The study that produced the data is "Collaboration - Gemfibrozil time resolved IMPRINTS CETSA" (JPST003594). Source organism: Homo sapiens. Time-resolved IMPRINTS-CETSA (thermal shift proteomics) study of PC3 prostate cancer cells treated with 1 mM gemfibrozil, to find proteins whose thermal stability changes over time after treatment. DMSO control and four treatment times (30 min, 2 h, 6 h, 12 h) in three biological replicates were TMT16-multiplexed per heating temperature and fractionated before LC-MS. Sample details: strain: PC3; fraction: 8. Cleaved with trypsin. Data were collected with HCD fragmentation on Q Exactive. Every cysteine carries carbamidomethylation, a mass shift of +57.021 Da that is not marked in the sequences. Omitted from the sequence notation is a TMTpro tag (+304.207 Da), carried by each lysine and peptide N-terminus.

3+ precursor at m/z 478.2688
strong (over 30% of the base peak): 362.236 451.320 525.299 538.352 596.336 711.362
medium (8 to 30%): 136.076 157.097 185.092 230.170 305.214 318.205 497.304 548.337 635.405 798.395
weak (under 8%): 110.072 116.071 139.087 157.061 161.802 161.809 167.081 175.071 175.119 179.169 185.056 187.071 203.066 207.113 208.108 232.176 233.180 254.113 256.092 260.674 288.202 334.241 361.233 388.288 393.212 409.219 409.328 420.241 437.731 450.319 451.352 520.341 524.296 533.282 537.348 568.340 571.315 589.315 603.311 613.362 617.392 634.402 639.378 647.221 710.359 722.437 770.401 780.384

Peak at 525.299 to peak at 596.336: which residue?
The observed gap, 71.037, agrees with the residue mass of alanine (A), 71.037.

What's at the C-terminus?
Residue: lysine (K).

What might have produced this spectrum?
GYADSPSK
ID confidence: very high
Runners-up: none found

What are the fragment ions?
y1 451.320; y2 538.352; y3 635.405; y3^2+ 318.205; y4 722.437; b1 362.236; b2 525.299; b3 596.336; b4 711.362; b5 798.395; y2-H2O 520.341; y2-H2O^2+ 260.674; y3-H2O 617.392; b5-H2O 780.384; a1 334.241; a2 497.304; a3 568.340; a5 770.401; internal SP-CO 157.097; internal SP-H2O 167.081; internal DS-CO 175.071; internal DS-H2O 185.056; internal SP 185.092; internal AD 187.071; internal DS 203.066; imm Y 136.076; whole tag 305.214